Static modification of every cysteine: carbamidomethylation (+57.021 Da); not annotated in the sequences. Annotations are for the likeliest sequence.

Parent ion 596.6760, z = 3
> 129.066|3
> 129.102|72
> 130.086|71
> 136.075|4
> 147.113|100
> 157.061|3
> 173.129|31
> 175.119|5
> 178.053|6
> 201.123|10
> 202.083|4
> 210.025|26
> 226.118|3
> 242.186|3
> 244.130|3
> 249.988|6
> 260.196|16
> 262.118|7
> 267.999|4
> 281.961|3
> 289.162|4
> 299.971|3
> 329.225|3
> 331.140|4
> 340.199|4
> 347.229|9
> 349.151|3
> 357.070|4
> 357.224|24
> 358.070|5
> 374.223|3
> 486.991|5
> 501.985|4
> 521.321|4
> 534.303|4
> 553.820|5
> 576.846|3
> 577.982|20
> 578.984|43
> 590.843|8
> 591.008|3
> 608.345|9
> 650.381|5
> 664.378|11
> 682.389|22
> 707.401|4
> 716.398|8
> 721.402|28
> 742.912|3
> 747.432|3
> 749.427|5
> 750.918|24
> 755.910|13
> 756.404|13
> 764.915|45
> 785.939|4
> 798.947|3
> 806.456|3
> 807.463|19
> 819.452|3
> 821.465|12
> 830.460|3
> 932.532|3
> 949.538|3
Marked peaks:
ion	m/z
y1+ +K	147.113
y2+ +I	260.196
y3+ +S	347.229
y5+ +FN	608.345
y9++	553.820
y12++ +PLD	716.398
b2+ +SL	201.123
b3+ +R	357.224
b6+ +PLD	682.389
b9++ +RQT	534.303
b10++ +I	590.843
b11++ +F	664.378
b12++ +N	721.402
b13++ +S	764.915
b14++ +I	821.465
y1-H2O+	129.102
y1-NH3+	130.086
y2-H2O+	242.186
y12-H2O++	707.401
y13-NH3++	785.939
b3-NH3+	340.199
b13-H2O++	755.910
b13-NH3++	756.404
a2+	173.129
internal-NS	202.083
internal-FN	262.118
internal-FNS-H2O	331.140
internal-FNS	349.151
Ranked matches:
1) SLRPLDRQTIFNSIK (prob. 0.99)
Modifications: none
Molecular formula: C79H134N24O23
Calculated mass: 1787.0054 Da
Share of listed intensity explained: 69%
Backbone bonds with an ion: 9 of 14
Residues the ladder does not order: S1-L2, P4-D6, R7-T9

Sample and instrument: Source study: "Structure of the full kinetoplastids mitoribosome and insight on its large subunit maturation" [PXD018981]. Organisms in this study: Leishmania tarentolae and Trypanosoma cruzi cruzi. Proteins precipitated in cold ammonium acetate/methanol, digested with trypsin, analysed by nanoLC-MS/MS on a Q Exactive Plus with EASY-nanoLC 1000, label-free. Protein cleavage by trypsin.